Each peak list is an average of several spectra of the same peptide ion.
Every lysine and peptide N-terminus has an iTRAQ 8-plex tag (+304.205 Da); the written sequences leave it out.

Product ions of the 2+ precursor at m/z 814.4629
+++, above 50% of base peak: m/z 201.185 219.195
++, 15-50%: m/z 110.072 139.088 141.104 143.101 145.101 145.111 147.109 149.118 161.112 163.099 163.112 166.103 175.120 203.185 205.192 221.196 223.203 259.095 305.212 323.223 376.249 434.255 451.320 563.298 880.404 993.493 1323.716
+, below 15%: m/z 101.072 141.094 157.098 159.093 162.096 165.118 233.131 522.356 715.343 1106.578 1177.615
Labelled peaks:
- 451.320: y1+
- 880.404: b5+
- 434.255: b1+
- 305.212: intact tag
- 563.298: b2+
- 993.493: b6+
- 522.356: y2+
- 1106.578: b7+
- 1177.615: b8+
What it could be:
1. EEMGEILAK (firm, 99%)
Modifications: only the fixed ones
Theoretical neutral mass: 1626.9112 Da
Share of listed intensity explained: 20%
Backbone bonds with an ion: 6 of 8
Order taken from the database: M3-E5

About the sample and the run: Species of origin: Escherichia coli. Fragmented by HCD.